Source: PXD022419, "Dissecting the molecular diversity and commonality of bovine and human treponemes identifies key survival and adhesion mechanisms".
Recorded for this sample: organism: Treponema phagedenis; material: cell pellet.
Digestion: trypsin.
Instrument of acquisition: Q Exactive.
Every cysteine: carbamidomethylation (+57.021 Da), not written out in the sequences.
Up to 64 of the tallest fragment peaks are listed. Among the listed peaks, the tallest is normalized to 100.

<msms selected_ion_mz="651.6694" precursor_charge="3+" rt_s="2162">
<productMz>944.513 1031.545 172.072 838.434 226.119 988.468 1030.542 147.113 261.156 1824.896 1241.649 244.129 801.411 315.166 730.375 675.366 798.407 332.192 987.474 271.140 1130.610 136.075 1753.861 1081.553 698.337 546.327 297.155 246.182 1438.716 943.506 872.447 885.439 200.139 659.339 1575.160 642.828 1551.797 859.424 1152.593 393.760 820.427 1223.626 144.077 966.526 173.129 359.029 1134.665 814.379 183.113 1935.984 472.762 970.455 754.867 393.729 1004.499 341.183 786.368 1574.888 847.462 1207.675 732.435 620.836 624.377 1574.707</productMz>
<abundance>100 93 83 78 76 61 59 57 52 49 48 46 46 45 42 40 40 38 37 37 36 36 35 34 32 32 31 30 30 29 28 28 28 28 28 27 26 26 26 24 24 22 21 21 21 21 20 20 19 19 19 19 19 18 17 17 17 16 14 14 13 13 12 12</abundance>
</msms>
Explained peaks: 147.113: y1 +K; 261.156: y2 +N; 332.192: y3 +A; 546.327: y5 +TL; 675.366: y6 +E; 838.434: y7 +Y; 966.526: y8 +K; 1081.553: y9 +D; 1152.593: y10 +A; 1223.626: y11 +A; 1438.716: y14 +GSA; 1551.797: y15 +L; 1753.861: y17 +N[+0.9840]S; 1824.896: y18 +A; 200.139: b2 +KA; 315.166: b3 +N[+0.9840]; 659.339: b7; 730.375: b8 +A; 801.411: b9 +A; 872.447: b10 +A; 987.474: b11 +D; 754.867: b15++; 244.129: y2-NH3; 820.427: y7-H2O; 183.113: b2-NH3; 297.155: b3-H2O; 970.455: b11-NH3; 136.075: Y immonium
Sequence: KAN[+0.9840]SLGSAAADKYETLANK
Confidence: medium, 70%
Also possible: nothing close
Observed mass: 1951.986 Da